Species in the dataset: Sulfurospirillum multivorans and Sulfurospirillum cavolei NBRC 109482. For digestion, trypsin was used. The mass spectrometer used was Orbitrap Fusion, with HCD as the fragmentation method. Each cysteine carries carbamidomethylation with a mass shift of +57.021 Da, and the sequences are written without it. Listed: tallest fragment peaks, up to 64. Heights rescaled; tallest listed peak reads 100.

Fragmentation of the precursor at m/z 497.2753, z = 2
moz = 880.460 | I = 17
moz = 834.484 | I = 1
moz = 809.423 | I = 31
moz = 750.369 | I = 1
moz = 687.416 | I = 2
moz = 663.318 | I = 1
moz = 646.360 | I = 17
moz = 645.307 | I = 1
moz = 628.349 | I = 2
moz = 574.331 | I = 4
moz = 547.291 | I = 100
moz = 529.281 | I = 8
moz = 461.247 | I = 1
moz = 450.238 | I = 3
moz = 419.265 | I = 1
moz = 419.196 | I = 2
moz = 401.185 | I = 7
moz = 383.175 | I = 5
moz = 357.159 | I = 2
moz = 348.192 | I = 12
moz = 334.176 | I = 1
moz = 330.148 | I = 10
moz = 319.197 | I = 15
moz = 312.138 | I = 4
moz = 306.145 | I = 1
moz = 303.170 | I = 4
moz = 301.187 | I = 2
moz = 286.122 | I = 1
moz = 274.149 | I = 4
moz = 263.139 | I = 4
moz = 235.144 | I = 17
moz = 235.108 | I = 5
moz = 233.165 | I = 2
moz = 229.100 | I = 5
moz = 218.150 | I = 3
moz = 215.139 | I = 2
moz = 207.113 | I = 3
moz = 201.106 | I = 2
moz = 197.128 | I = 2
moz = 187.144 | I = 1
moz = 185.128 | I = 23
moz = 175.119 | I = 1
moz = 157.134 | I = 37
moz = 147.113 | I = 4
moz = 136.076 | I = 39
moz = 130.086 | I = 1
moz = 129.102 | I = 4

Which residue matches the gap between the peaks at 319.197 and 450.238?
The residue matching the gap of 131.041 is methionine (M), residue mass 131.040.

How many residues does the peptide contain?
Its length is 9 residues.

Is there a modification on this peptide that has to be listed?
Modifications to report: none.

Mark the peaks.
y1 = 147.11 | y2 = 218.15 | y3 = 319.20 | y4 = 450.24 | y5 = 547.29 | y5++ = 274.15 | y6 = 646.36 | y7 = 809.42 | y8 = 880.46 | b2 = 185.13 | b3 = 348.19 | y1-H2O = 129.10 | y1-NH3 = 130.09 | y3-H2O = 301.19 | y5-H2O = 529.28 | y6-H2O = 628.35 | a2 = 157.13 | internal VP = 197.13 | internal PM-CO = 201.11 | internal AY-CO = 207.11 | internal PM = 229.10 | internal AY = 235.11 | internal YV-CO = 235.14 | internal YV = 263.14 | internal PMT-H2O = 312.14 | internal PMT = 330.15 | internal AYV = 334.18 | internal PMTA = 401.19 | imm(Y) = 136.08

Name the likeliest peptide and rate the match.
LAYVPMTAK (firm)

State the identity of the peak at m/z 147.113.
m/z 147.113 is y1: the last residue (K), charge 1+.

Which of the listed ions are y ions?
y1, y2, y3, y4, y5, y6, y7 and y8.

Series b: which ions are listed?
b2 and b3.